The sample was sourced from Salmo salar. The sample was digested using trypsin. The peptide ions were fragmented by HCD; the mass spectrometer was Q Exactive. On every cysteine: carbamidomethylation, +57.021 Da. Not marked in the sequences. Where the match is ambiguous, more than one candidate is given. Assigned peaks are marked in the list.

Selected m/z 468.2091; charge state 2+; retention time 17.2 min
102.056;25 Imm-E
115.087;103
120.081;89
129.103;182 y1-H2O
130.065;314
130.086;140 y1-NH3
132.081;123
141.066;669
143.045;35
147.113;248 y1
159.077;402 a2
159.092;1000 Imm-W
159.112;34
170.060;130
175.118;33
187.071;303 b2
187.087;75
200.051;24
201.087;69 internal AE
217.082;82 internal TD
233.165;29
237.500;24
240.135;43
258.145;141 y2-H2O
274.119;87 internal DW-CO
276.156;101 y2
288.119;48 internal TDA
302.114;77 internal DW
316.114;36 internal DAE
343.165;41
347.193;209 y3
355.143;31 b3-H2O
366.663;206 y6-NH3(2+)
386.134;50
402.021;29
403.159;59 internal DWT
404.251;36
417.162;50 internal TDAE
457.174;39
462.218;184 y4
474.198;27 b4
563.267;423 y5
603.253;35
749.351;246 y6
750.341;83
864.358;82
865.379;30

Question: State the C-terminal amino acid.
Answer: Lysine (K)

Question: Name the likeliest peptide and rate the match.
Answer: ADWTDAEK
How sure: 99%
Lower-ranked matches: nothing close

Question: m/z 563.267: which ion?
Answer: mz=563.267; ion=y5; description=the last 5 residues (TDAEK), charge 1+

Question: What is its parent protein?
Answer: Hemoglobin subunit beta-1 (LOC106607371, A0A1S3S5Z9), residues 42 to 49 (other genes whose proteins hold it: 2).